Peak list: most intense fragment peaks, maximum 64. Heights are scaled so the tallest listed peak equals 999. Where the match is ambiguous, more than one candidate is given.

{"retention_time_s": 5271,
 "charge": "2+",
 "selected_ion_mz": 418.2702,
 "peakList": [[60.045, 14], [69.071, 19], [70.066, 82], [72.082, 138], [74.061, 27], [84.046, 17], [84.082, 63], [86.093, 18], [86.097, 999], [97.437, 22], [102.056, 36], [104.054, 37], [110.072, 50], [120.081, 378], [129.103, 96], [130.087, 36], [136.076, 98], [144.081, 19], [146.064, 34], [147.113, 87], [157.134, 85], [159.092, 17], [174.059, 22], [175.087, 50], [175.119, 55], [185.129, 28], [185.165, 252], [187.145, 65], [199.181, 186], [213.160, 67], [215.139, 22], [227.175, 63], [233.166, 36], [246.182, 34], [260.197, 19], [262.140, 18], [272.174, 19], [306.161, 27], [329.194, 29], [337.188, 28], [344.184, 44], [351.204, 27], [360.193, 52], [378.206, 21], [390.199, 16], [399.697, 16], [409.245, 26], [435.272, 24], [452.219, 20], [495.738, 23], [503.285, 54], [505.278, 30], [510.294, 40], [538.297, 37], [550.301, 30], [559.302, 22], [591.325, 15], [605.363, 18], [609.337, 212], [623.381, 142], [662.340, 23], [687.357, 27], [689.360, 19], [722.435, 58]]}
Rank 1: LVLTYVK
Confidence: 99%
Modifications: none; Calculated mass: 834.5215 Da; Mass error: +5.2 ppm; Bonds covered: 5 of 6; Protein: Cation-independent mannose-6-phosphate receptor (Igf2r, Q07113); Location: 255-261; Organism: Mus musculus; Precursor neutral mass: 834.526 Da; Order not fixed by the main ion series: L1-V2
Ions assigned:
immonium V	72.082
immonium T	74.061
immonium K-NH3	84.082
immonium L/I	86.097
y1-H2O	129.103
y1-NH3	130.087
immonium Y	136.076
y1	147.113
a2	185.165
int. LT-CO	187.145
b2	213.160
int. LT	215.139
y2	246.182
int. LTY-H2O	360.193
int. LTY	378.206
y3	409.245
y4	510.294
y5-H2O	605.363
y5	623.381

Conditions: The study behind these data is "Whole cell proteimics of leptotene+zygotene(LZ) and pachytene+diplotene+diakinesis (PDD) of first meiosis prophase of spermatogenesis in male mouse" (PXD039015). The origin of the sample is Mus musculus. Digestion enzyme: trypsin. Which instrument and fragmentation? Q Exactive Plus and HCD.